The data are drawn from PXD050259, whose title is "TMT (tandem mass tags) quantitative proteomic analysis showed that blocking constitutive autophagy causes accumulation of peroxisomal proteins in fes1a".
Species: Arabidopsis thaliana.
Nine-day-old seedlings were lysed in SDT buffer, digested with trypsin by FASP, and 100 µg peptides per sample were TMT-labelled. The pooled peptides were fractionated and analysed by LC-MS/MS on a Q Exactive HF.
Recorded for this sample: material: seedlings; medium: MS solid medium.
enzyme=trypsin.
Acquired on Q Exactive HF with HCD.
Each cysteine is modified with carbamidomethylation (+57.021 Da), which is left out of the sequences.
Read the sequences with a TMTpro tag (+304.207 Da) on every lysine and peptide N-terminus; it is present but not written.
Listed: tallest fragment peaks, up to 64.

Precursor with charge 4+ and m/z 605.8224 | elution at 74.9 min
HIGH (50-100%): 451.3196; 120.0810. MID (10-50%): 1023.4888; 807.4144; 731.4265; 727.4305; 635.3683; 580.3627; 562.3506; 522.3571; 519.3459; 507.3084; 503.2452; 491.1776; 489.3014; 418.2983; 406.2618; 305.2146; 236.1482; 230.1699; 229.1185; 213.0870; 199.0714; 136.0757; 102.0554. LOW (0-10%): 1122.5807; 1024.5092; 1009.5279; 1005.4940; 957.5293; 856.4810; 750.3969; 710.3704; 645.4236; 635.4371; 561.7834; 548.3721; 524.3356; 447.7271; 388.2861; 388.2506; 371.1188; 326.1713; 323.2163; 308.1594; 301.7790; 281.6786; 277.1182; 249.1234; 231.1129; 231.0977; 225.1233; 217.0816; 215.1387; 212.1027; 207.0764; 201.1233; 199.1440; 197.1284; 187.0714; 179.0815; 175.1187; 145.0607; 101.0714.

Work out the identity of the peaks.
451.3196 y1; 120.0810 immonium F; 580.3627 y2; 102.0554 immonium E; 727.4305 y3; 635.3683 b3; 406.2618 b1; 1023.4888 b7; 507.3084 b2; 213.0870 TE-18 internal; 229.1185 EV internal; 305.2146 intact tag; 489.3014 b2-18; 807.4144 b5; 562.3506 y2-18; 199.0714 SE-18 internal; 101.0714 immonium Q; 249.1234 EF-28 internal; 197.1284 LT-18 internal; 217.0816 SE internal; 201.1233 EV-28 internal; 145.0607 GS internal; 231.0977 TE internal; 856.4810 y4; 1005.4940 b7-18; 277.1182 EF internal; 957.5293 y5; 215.1387 LT internal; 750.3969 b4; 281.6786 y2-18^2+; 199.1440 VV internal

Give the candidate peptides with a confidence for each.
TTQN(deam)GSEVVELTEFEK
Probability: 0.99
Other candidates: -